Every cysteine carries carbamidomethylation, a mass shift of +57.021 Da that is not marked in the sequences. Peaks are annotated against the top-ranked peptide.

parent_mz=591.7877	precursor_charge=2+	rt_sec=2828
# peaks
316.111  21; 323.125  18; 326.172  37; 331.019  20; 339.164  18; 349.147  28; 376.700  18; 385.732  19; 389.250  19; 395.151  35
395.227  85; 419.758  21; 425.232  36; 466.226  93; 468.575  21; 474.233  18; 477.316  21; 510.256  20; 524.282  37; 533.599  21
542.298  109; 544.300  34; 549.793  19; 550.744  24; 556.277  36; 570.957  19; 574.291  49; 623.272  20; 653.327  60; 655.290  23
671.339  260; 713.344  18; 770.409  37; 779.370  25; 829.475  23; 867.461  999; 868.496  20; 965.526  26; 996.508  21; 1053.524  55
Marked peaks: [(395.227, "y3"), (542.298, "y4"), (671.339, "y5"), (770.409, "y6"), (867.461, "y7"), (996.508, "y8"), (1053.524, "y9"), (316.111, "b3"), (524.282, "y4-H2O"), (653.327, "y5-H2O"), (376.700, "y6-H2O++"), (425.232, "y7-H2O++"), (395.151, "b4-H2O"), (623.272, "b6-H2O"), (326.172, "int EPV"), (574.291, "int PVEFT")]
Candidate: EGEPVEFTFK (confidence 99%)
Error: +0.3 ppm | Intensity explained: 76% | Backbone bonds with an ion: 7 of 9 | Observed mass: 1181.561 Da | Order not shown by the fragments: T8-K10

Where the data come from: The sample comes from Homo sapiens. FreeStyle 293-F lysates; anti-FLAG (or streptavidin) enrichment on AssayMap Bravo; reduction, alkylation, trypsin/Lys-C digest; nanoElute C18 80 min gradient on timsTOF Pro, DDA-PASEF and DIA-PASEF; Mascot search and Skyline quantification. Conditions of this sample: strain: FreeStyle 293-F; material: cells; treatment: biotinylated GCGR agonist; dose: 1 µM; time: 10 min. Proteins were cut into peptides with trypsin.